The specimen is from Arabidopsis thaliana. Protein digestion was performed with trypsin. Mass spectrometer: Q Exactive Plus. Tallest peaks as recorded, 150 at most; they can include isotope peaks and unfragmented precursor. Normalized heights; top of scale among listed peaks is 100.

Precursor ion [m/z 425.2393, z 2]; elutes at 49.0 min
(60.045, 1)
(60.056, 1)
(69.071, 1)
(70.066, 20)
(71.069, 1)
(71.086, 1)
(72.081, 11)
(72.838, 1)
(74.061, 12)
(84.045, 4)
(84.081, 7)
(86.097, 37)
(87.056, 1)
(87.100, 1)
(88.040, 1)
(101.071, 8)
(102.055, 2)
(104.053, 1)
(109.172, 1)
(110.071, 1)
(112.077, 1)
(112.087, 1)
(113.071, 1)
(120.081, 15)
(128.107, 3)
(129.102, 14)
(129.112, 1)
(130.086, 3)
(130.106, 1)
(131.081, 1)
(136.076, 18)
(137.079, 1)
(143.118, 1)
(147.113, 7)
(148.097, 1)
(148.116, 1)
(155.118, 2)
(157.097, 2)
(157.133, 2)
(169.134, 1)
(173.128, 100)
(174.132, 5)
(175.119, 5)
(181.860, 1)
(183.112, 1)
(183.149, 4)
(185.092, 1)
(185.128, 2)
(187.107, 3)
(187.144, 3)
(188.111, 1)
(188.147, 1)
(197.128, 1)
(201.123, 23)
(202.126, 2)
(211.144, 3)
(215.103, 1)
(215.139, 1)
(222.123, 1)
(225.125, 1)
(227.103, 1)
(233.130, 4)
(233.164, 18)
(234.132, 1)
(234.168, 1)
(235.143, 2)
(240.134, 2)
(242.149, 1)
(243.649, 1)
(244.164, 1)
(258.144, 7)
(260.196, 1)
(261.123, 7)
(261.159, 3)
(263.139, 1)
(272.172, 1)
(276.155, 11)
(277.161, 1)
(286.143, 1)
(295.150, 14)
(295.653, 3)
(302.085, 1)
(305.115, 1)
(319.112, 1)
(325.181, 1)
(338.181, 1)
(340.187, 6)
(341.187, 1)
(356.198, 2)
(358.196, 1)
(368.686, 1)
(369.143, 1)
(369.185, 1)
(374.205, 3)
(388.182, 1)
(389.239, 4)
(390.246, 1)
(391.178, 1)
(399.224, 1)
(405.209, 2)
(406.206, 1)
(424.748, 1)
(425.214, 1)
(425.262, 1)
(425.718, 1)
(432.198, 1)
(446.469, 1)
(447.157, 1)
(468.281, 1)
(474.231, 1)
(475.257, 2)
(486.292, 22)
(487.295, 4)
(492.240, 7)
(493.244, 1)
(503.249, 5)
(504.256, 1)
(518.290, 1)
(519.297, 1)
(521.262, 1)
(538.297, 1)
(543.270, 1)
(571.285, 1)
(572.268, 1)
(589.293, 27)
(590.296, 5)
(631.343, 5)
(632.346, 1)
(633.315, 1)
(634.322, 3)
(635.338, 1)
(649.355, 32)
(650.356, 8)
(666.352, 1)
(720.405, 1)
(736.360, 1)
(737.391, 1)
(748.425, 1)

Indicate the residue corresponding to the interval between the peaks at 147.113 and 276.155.
Observed difference: 129.042. Matching residue: glutamate (E). Residue mass: 129.043.

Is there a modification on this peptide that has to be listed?
No modifications to list.

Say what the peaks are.
70.066 imm. P, 71.069 imm. P M+1, 72.081 imm. V, 74.061 a1, 84.045 imm. E-H2O, 84.081 imm. K-NH3, 86.097 imm. L/I, 87.100 imm. L/I M+1, 102.055 imm. E, 129.102 y1-H2O, 130.086 y1-NH3, 130.106 y1-H2O M+1, 136.076 imm. Y, 137.079 imm. Y M+1, 147.113 y1, 148.116 y1 M+1, 173.128 a2, 174.132 a2 M+1, 183.112 b2-H2O, 183.149 int. PI-CO, 201.123 b2, 202.126 b2 M+1, 211.144 int. PI, 233.130 int. YP-CO, 234.132 int. YP-CO M+1, 235.143 int. VY-CO, 243.649 y4^2, 258.144 y2-H2O, 261.123 int. YP, 263.139 int. VY, 276.155 y2, 277.161 y2 M+1, 325.181 y5^2, 340.187 int. PIE, 341.187 int. PIE M+1, 374.205 int. YPI, 389.239 y3, 468.281 y4-H2O, 486.292 y4, 487.295 y4 M+1, 503.249 int. YPIE, 504.256 int. YPIE M+1, 631.343 y5-H2O, 632.346 y5-H2O M+1, 649.355 y5, 650.356 y5 M+1, 748.425 y6

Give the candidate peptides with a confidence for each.
#1 TVYPIEK, 98%

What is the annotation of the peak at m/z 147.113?
The peak at m/z 147.113 is y1: the last residue (K), charge 1+.

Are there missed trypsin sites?
None present.